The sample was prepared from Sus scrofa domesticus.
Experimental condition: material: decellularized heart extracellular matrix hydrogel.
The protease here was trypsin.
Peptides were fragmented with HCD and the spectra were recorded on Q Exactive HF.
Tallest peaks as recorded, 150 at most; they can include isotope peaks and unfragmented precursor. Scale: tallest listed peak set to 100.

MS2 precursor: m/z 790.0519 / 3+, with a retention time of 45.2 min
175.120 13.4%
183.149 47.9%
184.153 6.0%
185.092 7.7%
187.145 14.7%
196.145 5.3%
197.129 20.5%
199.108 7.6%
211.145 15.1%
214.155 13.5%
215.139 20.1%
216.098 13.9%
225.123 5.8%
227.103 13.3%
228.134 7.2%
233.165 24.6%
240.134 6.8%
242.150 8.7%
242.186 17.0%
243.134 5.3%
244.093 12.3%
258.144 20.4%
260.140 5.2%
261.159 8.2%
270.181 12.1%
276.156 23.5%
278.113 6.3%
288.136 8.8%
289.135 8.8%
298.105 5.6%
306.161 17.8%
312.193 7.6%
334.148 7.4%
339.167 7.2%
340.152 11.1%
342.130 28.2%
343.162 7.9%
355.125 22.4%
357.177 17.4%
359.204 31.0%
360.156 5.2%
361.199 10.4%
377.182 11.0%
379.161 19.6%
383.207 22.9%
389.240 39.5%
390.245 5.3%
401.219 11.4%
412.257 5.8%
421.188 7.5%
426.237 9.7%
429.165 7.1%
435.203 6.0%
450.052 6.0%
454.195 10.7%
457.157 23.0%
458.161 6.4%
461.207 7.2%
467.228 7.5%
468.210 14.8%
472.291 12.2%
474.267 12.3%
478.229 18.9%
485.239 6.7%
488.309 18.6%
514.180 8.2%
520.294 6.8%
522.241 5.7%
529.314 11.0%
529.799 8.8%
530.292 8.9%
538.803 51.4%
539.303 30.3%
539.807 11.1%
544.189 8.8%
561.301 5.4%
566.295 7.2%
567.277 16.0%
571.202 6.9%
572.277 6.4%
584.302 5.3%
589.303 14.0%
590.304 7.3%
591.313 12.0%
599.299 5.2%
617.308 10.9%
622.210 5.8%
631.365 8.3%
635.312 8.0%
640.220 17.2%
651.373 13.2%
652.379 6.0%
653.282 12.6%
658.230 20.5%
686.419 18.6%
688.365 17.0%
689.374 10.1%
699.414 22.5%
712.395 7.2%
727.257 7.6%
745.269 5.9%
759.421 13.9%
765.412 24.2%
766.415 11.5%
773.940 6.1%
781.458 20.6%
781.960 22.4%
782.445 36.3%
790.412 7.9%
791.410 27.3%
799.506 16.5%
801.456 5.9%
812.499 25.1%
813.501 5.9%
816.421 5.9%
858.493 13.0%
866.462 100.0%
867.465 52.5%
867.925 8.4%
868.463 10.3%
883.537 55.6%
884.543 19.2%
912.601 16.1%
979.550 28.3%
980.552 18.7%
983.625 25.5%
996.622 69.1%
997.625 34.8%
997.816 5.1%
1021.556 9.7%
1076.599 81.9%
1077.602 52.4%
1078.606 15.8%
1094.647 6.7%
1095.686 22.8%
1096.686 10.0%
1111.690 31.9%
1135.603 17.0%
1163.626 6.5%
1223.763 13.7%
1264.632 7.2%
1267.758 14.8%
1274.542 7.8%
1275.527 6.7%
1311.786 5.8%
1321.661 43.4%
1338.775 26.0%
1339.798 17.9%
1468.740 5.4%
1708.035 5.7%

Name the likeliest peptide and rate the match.
LTWFSPEDDGGSPITNYVIEK
Chance of being right: 0.99

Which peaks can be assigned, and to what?
ion	m/z
y2	276.156
y3	389.240
y4	488.309
y5	651.373
y6	765.412
y6^2	383.207
y7	866.462
y8	979.550
y9	1076.599
y9^2	538.803
y10	1163.626
b2	215.139
b3	401.219
b5	635.312
y2-18	258.144
y9-18^2	529.799
y9-17^2	530.292
b2-18	197.129
b5-18	617.308
b12-18	1274.542
a2	187.145
int(PIT)	312.193
int(PED)	342.130
int(NYV)	377.182
int(TNY)	379.161
int(WFS)	421.188
int(PITN)	426.237
int(SPED)	429.165
int(TWF)	435.203
int(PEDD)	457.157
int(FSPE)	461.207
int(TNYV)	478.229
int(PEDDG)	514.180
int(PEDDGG)	571.202
int(PITNYV)	688.365
y3 M+1	390.245
int(PEDD) M+1	458.161
y9^2 M+1	539.303
y9^2 M+2	539.807
y5 M+1	652.379
int(PITNYV) M+1	689.374
y6 M+1	766.415
y7 M+1	867.465
y7 M+2	868.463
y8 M+1	980.552
y9 M+1	1077.602
y9 M+2	1078.606
Apparently also in the isolation window: QLDQVIAINLLPSR, 2+, precursor 790.46. Ions: y1 175.120, b2 242.150, b3 357.177, y3 359.204, y4 472.291, b4 485.239, b5 584.302, y6 699.414, y7 812.499, y8 883.537, y9 996.622, y10 1095.686, y12 1338.775